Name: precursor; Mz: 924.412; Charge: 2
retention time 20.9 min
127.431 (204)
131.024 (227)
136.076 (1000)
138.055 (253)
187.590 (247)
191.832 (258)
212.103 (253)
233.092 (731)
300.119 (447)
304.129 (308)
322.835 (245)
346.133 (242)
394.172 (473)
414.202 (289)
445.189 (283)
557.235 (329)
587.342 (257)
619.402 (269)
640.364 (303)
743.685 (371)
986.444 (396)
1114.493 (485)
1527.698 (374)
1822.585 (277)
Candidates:
1. YSAPSDLETAQQYC[Carbamidomethyl]SK [60%]
2. none of these [40%]
Measured neutral mass: 1846.809 Da
Fragment ions: imm(Y) at 136.08, b2-H2O at 233.09, internal PSD at 300.12, b3-H2O at 304.13, y3 at 394.17, y4 at 557.24, y9 at 1114.49

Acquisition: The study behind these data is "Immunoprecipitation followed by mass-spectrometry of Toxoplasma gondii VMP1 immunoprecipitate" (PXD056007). The sample was obtained from Toxoplasma gondii RH. Sample conditions: strain: RH TIR1; material: tachyzoites grown in human foreskin fibroblasts; genotype: VMP1 auxin-inducible degron, HA-tagged; treatment: no auxin (IAA); time: 48 h post-infection; extract: anti-HA immunoprecipitate. For digestion, trypsin was used. Instrument: Q Exactive HF (fragmentation by HCD).